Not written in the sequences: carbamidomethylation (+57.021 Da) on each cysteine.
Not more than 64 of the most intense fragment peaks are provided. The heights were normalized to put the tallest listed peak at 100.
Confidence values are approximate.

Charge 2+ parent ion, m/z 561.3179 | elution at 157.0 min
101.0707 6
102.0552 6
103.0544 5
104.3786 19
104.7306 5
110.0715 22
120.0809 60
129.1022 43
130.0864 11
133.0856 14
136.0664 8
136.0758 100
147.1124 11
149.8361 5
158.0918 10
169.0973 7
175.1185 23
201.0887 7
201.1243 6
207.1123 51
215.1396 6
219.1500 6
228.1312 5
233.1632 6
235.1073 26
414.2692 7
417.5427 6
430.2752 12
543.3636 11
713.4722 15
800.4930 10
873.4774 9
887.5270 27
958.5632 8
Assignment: YASSGLLAALR [secure, 99%]
Chemical formula: C50H84N14O15; Backbone bonds with an ion: 7 of 10; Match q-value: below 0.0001; Source protein: RelA/SpoT family protein (L490_2789, A0ABR4RJJ7); Position in protein: 8-18
Marked peaks:
136.0758  imm. Y
158.0918  y1-NH3
175.1185  y1
207.1123  a2
235.1073  b2
430.2752  y4
543.3636  y5
713.4722  y7
800.4930  y8
887.5270  y9
958.5632  y10

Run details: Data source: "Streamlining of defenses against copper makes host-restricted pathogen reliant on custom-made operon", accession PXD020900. Species: Bordetella bronchiseptica. Experimental condition: material: cells; medium: Stainer-Scholte medium. The peptides result from digestion with trypsin. Instrument = Q Exactive.